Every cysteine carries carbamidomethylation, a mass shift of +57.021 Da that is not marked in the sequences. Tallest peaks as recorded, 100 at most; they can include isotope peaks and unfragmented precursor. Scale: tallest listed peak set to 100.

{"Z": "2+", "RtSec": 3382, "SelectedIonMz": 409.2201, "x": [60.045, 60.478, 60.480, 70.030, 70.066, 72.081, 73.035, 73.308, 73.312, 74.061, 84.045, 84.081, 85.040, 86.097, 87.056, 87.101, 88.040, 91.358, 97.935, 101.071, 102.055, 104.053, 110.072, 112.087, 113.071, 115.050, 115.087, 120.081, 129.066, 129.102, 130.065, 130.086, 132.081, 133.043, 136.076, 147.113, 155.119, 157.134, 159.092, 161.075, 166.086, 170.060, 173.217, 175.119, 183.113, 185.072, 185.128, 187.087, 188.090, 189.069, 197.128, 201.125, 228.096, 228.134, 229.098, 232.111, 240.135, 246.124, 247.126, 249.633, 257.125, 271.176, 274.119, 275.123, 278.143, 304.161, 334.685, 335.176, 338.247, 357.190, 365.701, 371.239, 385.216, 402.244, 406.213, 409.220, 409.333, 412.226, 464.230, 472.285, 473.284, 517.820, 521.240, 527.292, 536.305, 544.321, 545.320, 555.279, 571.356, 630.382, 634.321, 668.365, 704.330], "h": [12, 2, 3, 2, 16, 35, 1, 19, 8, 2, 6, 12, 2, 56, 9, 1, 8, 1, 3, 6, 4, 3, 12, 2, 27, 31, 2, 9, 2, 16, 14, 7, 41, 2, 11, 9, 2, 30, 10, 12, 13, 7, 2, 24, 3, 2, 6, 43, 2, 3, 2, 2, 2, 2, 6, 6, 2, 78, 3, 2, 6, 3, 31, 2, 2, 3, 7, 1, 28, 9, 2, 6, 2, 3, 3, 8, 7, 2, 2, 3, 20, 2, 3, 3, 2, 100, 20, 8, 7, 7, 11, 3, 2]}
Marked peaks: {"175.119": "y1", "402.244": "y3", "473.284": "y4", "544.321": "y5", "365.701": "y6++", "274.119": "b2", "271.176": "y2-NH3", "385.216": "y3-NH3", "527.292": "y5-NH3", "357.190": "y6-NH3++", "60.045": "a1", "246.124": "a2", "409.220": "p++", "257.125": "AAN internal", "86.097": "immonium L/I", "87.056": "immonium N", "112.087": "immonium R-NH3", "159.092": "immonium W", "87.101": "immonium L/I isotope", "247.126": "a2 isotope", "275.123": "b2 isotope", "545.320": "y5 isotope"}
Top hit: SWAANLR [almost certain]
PTMs: none
Chemical formula: C36H56N12O10
Bond coverage: 5 of 6
Taxon: Nematostella vectensis
Precursor neutral mass: 816.426 Da
Residues the ladder does not order: N5-L6

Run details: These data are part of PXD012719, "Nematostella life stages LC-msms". The biological source of the sample is Nematostella vectensis. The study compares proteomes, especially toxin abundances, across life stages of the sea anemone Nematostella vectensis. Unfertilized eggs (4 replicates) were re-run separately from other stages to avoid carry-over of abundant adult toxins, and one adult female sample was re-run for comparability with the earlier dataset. Proteins were digested with trypsin. The peptide ions were fragmented by HCD; the mass spectrometer was Q Exactive.